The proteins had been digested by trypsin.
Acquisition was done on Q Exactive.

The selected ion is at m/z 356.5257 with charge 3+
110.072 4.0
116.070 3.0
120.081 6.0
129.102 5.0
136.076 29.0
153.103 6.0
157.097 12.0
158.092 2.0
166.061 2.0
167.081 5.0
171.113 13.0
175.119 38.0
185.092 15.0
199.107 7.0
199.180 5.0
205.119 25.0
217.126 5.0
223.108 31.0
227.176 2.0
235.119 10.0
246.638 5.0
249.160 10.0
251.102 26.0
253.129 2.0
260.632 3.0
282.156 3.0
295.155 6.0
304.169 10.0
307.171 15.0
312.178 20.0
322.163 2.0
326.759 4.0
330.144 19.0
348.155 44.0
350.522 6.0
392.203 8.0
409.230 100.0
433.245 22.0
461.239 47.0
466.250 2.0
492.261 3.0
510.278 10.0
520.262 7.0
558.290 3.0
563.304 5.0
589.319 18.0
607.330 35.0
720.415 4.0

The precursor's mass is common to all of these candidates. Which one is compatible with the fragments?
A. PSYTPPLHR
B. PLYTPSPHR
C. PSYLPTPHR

The answer is C. Number of matched b and y ions: 5 for A, 4 for B and 12 for C.

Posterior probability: 0.99
Ions assigned:
110.072: immonium H
136.076: immonium Y
157.097: a(2)
158.092: y(1)-NH3
167.081: b(2)-H2O
171.113: int. PT-CO
175.119: y(1)
185.092: b(2)
199.107: int. PT
205.119: y(3)++
223.108: int. SY-CO
235.119: int. PH
246.638: y(4)-H2O++
251.102: int. SY
295.155: y(2)-NH3
304.169: y(5)++
312.178: y(2)
330.144: b(3)-H2O
348.155: b(3)
350.522: p-H2O+++
392.203: y(3)-NH3
409.230: y(3)
433.245: a(4)
461.239: b(4)
510.278: y(4)
558.290: b(5)
589.319: y(5)-H2O
607.330: y(5)
720.415: y(6)